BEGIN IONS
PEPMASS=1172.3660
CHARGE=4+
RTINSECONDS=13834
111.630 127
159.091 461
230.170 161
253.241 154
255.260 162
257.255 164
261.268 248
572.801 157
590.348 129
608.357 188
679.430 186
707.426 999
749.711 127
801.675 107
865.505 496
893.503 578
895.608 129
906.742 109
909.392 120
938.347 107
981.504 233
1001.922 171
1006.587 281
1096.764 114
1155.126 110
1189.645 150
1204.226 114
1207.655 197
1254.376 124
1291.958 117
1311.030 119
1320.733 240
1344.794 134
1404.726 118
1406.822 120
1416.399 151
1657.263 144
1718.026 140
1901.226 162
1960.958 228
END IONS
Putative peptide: K(+229.16)YSVWIGGSILASLSTFQQMWISK(+229.16)QEYDESGPSIVHR, 60% or anything else, 40%
Neutral mass: 4685.435 Da
Ion assignments:
- 159.091: immonium W
- 230.170: whole tag
- 590.348: b3-H2O
- 608.357: b3
- 679.430: a4
- 707.426: b4
- 865.505: a5
- 893.503: b5
- 981.504: y9
- 1006.587: b6
- 1189.645: b9-H2O
- 1207.655: b9
- 1320.733: b10
- 1960.958: y15

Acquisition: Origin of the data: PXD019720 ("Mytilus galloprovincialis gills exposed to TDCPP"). The sample comes from Mytilus galloprovincialis. Experimental condition: run type: fraction series; material: gills; mixed conditions: control, solvent control (acetone) and TDCPP 10 µg/L at 7 and 28 days; extract: high pH reversed-phase peptide fraction; fraction: fraction 8. Cleavage enzyme: trypsin. The instrument used was LTQ Orbitrap Elite.